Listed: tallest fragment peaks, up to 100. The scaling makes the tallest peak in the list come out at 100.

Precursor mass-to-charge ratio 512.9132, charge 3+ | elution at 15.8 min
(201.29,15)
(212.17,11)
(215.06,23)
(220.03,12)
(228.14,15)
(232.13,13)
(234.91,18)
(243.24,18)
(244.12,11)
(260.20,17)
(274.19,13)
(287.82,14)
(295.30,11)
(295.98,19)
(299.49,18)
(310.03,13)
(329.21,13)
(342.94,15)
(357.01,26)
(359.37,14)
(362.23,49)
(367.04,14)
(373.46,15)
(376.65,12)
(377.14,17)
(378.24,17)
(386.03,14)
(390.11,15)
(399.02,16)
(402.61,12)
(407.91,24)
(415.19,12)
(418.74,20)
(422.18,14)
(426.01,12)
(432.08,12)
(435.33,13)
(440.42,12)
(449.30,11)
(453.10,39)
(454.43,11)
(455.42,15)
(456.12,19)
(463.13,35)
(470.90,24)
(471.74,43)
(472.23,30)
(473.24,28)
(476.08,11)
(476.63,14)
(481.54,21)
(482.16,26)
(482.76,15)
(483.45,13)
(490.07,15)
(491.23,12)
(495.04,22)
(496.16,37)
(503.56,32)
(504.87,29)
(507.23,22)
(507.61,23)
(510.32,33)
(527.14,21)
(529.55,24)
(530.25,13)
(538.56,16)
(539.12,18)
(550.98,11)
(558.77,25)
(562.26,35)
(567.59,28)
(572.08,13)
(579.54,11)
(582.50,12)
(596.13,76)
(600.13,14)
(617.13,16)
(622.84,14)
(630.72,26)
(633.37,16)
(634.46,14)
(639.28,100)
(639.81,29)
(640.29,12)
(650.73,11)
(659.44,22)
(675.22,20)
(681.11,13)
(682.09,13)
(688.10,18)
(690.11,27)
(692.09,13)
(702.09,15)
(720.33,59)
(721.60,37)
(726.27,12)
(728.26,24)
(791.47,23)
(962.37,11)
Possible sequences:
1) SATSGGGGGGGASAAESKK	near certain
Modified residues: none | Formula: C59H101N21O27 | Calculated mass: 1535.7176 Da | Backbone bonds with an ion: 9 of 18 | From protein: Large ribosomal subunit protein P2y (RPP2B, Q9SLF7) | Taxon: Arabidopsis thaliana | Precursor neutral mass: 1535.718 Da | Cleavage: one end was not made by the enzyme | Residues the ladder does not order: S1-T3, A15-E16, S17-K19
What each peak is:
362.23,y(3)
562.26,y(5)
633.37,y(6)
720.33,y(7)
791.47,y(8)
962.37,y(11)
510.32,y(12)++
596.13,y(15)++
639.28,y(16)++
260.20,b(3)
232.13,a(3)
453.10,y(10)++ or b(13)++

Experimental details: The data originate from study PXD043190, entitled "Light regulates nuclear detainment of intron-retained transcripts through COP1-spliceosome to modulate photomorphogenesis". The origin of the sample is Arabidopsis thaliana. Sample details: genotype: DCS6 overexpression (YFP tag); treatment: immunoprecipitation bait DCS6 (YFP tag). The digestion used trypsin. The instrument was Orbitrap Fusion, and the fragmentation method was HCD. MS2 resolution: low (0.5 m/z tolerance).